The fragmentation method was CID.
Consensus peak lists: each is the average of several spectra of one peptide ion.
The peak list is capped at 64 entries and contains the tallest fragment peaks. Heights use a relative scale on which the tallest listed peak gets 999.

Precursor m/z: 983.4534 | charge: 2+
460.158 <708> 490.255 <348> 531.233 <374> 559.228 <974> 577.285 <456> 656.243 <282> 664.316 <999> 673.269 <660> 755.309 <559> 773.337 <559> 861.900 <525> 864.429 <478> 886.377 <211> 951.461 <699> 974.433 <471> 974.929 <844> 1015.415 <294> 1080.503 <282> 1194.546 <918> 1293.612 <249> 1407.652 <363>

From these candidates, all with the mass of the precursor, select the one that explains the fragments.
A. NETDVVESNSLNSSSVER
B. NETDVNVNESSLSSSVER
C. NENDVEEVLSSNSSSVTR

Answer: B
Matched b and y ions: 7 for A, 15 for B and 1 for C.

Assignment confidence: near certain
Fragment matches: 490.255 = y(4) | 577.285 = y(5) | 664.316 = y(6) | 864.429 = y(8) | 951.461 = y(9) | 1080.503 = y(10) | 1194.546 = y(11) | 1293.612 = y(12) | 1407.652 = y(13) | 861.900 = y(16)^2 | 460.158 = b(4) | 559.228 = b(5) | 673.269 = b(6) | 886.377 = b(8) | 1015.415 = b(9) | 656.243 = b(6)-NH3 | 755.309 = b(7)-NH3 | 531.233 = a(5) | 974.433 = p-H2O^2 | 974.929 = p-NH3^2